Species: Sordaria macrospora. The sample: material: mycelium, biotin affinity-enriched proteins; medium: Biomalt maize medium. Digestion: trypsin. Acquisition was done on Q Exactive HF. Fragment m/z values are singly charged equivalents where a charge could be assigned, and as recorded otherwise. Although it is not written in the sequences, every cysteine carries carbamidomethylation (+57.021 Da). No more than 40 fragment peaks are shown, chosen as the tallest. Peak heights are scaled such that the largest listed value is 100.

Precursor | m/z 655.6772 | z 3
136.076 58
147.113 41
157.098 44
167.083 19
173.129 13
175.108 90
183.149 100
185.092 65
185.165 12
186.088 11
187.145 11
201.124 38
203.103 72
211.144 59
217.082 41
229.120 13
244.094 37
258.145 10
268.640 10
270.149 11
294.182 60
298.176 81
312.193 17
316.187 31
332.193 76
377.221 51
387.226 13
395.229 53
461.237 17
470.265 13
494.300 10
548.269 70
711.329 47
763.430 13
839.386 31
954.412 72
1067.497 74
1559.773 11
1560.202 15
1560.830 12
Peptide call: TTLAPLTTVIDQYSEGQK
Estimated confidence: 99%
Runners-up: none in contention
Modified residues: none; Molecular formula: C86H141N21O31; Mass error: -0.2 ppm; Cleavages seen: 11 of 17; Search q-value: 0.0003; Protein match: Biotin carboxylase (SMACR_09567, A0A8S8ZG96); Observed mass: 1964.010 Da
Fragment ions:
- y1, 147.113
- y3, 332.193
- y4, 461.237
- y5, 548.269
- y6, 711.329
- y7, 839.386
- y8, 954.412
- y9, 1067.497
- b2, 203.103
- b3, 316.187
- b4, 387.226
- y2-NH3, 258.145
- b2-H2O, 185.092
- b3-H2O, 298.176
- a2, 175.108
- int(TV-CO), 173.129
- int(PL-CO), 183.149
- int(GQ), 186.088
- int(TV), 201.124
- int(PL), 211.144
- int(SE), 217.082
- int(ID), 229.120
- int(DQ), 244.094
- int(PLT-H2O), 294.182
- int(PLT), 312.193
- imm(Y), 136.076